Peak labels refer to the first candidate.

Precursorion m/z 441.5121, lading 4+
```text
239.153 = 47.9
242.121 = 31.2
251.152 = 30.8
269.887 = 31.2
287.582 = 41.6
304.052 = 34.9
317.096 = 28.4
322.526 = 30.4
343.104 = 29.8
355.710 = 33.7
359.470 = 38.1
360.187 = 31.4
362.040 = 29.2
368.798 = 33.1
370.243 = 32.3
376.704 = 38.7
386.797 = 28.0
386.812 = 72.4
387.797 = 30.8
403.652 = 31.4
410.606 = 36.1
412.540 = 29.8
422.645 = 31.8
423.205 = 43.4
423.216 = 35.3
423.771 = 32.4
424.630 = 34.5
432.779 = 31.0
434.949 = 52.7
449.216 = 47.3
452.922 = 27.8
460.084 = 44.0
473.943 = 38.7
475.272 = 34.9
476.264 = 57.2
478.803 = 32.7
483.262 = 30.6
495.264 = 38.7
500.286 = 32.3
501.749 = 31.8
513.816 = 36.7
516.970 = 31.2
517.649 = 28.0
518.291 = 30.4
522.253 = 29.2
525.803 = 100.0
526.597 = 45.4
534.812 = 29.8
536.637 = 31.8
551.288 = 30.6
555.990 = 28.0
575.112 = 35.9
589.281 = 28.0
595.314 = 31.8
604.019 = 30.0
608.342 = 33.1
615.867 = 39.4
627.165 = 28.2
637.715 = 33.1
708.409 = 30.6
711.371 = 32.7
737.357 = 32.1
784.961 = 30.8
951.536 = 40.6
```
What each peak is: 525.80 is y8^2; 476.26 is y7^2; 951.54 is y7; 595.31 is y4; 708.41 is y5; 555.99 is y13^3
Suggested sequence: PVQKLFVDKIREYK, probability 90%
Mods: none; Molecular formula: C83H135N21O21; Calculated monoisotopic mass: 1762.0141 Da; Cleavages seen: 5 of 13

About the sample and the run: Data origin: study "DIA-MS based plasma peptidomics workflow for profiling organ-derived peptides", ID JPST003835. Sample origin: Mus musculus. Sample details: material: liver; extract: endogenous peptide extract. Enzyme: none (no digestion step). Spectrometer: timsTOF HT.